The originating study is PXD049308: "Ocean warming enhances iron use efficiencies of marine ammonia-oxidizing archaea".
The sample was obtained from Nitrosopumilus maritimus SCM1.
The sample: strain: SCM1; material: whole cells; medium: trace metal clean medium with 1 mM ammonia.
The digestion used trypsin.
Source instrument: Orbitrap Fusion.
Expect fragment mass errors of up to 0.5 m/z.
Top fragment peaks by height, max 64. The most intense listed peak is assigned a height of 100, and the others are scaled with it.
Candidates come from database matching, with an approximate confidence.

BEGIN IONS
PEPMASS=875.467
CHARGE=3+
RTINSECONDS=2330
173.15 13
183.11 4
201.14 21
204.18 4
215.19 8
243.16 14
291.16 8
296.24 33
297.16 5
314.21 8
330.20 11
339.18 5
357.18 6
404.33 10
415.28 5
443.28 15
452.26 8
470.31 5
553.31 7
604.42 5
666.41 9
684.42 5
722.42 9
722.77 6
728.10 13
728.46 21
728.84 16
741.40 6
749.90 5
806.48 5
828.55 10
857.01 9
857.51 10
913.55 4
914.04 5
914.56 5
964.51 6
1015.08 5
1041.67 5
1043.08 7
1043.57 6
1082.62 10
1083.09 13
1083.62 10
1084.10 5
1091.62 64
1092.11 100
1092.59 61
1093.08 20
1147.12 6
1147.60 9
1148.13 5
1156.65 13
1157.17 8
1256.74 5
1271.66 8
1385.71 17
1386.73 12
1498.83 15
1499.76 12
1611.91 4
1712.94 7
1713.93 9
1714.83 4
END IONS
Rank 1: ISIEPGTTITIINDDNVSHSILSGK - 99%
Formula: C113H190N30O41; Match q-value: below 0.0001; Neutral mass: 2623.379 Da; Order not fixed by the main ion series: I1-S2, G6-T7, N16-V17, S18-H19, S20-I21, G24-K25
Assignments: a2 = 173.15, b2-H2O = 183.11, b2 = 201.14, y2 = 204.18, y3 = 291.16, b3-H2O = 296.24, b3 = 314.21, y4 = 404.33, b4 = 443.28, y6 = 604.42, y13-H2O²⁺ = 684.42, y21-H2O³⁺ or y21-NH3³⁺ = 722.42, y21³⁺ = 728.46, y14²⁺ = 749.90, y15²⁺ = 806.48, y8 = 828.55, y16²⁺ = 857.01, y17²⁺ = 913.55, y18²⁺ = 964.51, y10 = 1041.67, y20²⁺ = 1043.08, y21-H2O²⁺ = 1082.62, y21²⁺ = 1091.62, y22-H2O²⁺ = 1147.12, y11 = 1156.65, y12 = 1271.66, y13 = 1385.71, y13 M+1 = 1386.73, y14 = 1498.83, y14 M+1 = 1499.76, y15 = 1611.91, y16 = 1712.94